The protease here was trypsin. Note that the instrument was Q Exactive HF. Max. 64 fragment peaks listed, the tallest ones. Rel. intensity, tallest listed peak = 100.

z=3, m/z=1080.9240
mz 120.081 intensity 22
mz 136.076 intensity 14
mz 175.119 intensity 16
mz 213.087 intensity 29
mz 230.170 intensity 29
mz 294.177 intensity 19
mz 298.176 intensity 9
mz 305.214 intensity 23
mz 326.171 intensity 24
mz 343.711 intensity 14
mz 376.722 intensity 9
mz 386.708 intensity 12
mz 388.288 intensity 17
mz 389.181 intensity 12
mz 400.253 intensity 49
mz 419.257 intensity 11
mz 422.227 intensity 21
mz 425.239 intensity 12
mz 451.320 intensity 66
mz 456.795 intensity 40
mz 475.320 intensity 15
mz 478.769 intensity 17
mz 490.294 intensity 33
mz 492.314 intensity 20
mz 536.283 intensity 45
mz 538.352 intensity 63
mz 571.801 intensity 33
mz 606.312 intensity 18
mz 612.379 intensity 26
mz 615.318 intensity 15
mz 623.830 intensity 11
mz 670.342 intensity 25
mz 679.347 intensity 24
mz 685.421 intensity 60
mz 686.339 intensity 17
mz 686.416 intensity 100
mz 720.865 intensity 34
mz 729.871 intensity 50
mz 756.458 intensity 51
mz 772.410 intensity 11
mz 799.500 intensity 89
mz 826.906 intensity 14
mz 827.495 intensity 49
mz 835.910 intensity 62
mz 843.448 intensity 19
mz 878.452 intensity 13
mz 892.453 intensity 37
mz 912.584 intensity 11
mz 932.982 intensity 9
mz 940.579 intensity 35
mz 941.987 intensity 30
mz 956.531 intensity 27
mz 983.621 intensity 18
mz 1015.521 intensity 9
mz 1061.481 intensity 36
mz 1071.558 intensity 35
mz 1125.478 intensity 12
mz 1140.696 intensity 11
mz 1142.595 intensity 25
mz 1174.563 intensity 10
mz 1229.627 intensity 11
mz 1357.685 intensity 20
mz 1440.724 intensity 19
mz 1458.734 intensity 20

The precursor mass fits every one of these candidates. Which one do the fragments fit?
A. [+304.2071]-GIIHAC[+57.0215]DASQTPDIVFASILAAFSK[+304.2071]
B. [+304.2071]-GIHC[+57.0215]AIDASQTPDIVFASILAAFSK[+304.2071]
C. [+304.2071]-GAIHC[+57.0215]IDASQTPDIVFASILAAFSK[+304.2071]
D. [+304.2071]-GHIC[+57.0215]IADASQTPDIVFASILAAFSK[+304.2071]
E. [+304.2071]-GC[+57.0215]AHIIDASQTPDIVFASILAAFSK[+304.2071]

Answer: B, [+304.2071]-GIHC[+57.0215]AIDASQTPDIVFASILAAFSK[+304.2071]. Per candidate, the matched b and y ions number 24 for A, 29 for B, 25 for C, 26 for D and 25 for E.

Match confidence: 99%
Fragment annotation:
y1: 451.320
y2: 538.352
y3: 685.421
y4: 756.458
y5: 827.495
y6: 940.579
y8: 1140.696
b2: 475.320
b3: 612.379
b4: 772.410
b4++: 386.708
b5: 843.448
b5++: 422.227
b6: 956.531
b6++: 478.769
b7: 1071.558
b7++: 536.283
b8: 1142.595
b8++: 571.801
b9: 1229.627
b9++: 615.318
b10: 1357.685
b10++: 679.347
b11: 1458.734
b11++: 729.871
b13++: 835.910
b14++: 892.453
b15++: 941.987
b16++: 1015.521
b9-H2O++: 606.312
b10-H2O++: 670.342
b11-H2O: 1440.724
b11-H2O++: 720.865
b13-H2O++: 826.906
b15-H2O++: 932.982
internal PD: 213.087
internal PDI: 326.171
internal PDIV: 425.239
Imm-F: 120.081
tag ion: 305.214